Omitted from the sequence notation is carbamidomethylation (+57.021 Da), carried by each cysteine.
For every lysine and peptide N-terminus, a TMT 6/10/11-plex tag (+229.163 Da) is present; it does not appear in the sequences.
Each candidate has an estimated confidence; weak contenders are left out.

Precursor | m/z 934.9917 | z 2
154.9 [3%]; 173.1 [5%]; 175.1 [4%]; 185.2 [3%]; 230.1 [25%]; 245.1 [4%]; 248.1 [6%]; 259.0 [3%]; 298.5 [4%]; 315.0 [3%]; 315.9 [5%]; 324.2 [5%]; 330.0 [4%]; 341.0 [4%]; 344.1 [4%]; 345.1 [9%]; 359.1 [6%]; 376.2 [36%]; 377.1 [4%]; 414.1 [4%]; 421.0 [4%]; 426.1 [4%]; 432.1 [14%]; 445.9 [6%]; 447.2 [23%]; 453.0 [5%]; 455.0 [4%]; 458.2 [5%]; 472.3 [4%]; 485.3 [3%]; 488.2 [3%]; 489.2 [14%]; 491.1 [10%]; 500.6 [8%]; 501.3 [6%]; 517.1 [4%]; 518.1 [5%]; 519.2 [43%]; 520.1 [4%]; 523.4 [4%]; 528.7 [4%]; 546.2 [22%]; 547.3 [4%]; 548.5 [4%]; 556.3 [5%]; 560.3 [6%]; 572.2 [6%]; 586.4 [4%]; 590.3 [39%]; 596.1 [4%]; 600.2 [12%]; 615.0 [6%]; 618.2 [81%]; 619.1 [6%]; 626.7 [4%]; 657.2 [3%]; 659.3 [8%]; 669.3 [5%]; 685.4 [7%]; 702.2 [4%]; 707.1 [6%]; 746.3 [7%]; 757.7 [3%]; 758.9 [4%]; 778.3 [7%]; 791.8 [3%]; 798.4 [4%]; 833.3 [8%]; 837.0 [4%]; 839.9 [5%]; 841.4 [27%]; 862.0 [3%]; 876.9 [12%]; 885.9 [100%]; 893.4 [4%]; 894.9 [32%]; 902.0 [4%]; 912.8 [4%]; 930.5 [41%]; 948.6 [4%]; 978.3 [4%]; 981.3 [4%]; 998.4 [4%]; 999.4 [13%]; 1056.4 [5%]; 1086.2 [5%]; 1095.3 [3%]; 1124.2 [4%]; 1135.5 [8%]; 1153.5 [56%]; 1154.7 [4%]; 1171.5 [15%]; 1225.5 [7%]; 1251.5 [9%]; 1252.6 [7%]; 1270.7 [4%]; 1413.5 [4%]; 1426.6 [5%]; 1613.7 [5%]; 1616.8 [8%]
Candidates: {"DSSVPGS(+79.97)PSSIVAK": "secure"}
Formula: C72[13C]8H136N17[15N]2O29P | Monoisotopic mass: 1867.9698 Da | Precursor error: -0.5 ppm | Organism: Homo sapiens | Stretches of unproven order: P5-S7
Fragment assignments:
ion	m/z
b1	345.1
y1-NH3	359.1
y1	376.2
y1 M+1	377.1
b2-H2O	414.1
b2	432.1
y2	447.2
a3	491.1
b3-H2O	501.3
b3	519.2
b3 M+1	520.1
y9-H3PO4++	528.7
y3	546.2
y3 M+1	547.3
a4	590.3
b4-H2O	600.2
b4	618.2
b4 M+1	619.1
y4	659.3
y5	746.3
y6	833.3
b7-H3PO4	841.4
precursor-H3PO4++	885.9
y7	930.5
y8-H3PO4	999.4
a9	1095.3
y10-H3PO4	1153.5
b11-H3PO4	1225.5
y10	1251.5

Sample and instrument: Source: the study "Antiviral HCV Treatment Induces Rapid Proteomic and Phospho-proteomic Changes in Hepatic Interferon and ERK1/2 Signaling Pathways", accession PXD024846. Origin (species): Homo sapiens. The sample: material: liver biopsy; clinical group: chronic hepatitis C virus infection; treatment: before and after direct-acting antiviral therapy mixed in TMT plex. These spectra were measured on Orbitrap Fusion. Fragment tolerance: 0.5 m/z.